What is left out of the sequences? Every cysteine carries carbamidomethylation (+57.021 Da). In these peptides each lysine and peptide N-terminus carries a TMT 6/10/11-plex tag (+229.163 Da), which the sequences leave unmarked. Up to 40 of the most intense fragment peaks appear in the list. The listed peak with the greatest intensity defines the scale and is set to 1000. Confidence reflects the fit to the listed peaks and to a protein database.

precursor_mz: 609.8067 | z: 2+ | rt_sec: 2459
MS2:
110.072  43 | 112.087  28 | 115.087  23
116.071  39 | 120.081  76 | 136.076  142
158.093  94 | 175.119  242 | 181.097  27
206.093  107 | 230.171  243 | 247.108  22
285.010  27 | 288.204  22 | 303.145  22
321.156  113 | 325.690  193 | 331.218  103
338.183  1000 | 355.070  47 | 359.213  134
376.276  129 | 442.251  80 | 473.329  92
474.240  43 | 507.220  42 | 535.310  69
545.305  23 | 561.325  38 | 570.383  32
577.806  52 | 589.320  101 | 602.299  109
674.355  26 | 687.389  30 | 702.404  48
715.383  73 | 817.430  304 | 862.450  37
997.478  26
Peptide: EM(+15.99)FLDYR (95%)
Formula: C52[13C]4H84N11[15N]O16S
Calculated mass: 1217.5954 Da
From protein: ADP-ribosylation factor-like protein 2-binding protein (Arl2bp, Q9D385)
Observed mass: 1217.599 Da
Residues the ladder does not order: M2-D5
Annotation: imm R-NH3 at 112.087; imm F at 120.081; imm Y at 136.076; y1-NH3 at 158.093; y1 at 175.119; intact tag at 230.171; y2-NH3 at 321.156; a1 at 331.218; y2 at 338.183; b1 at 359.213; b2-CH4SO at 442.251; parent-CH4SO 2+ at 577.806; b3-CH4SO at 589.320; b4-CH4SO at 702.404; b5-CH4SO at 817.430

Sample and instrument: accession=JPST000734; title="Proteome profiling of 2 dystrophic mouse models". Sample source (organism): Mus musculus. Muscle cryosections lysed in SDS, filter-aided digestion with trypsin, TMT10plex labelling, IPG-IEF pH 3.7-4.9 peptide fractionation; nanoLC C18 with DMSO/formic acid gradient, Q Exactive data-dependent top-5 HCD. Protein digestion was performed with trypsin. The spectra come from Q Exactive, and fragmentation was by HCD.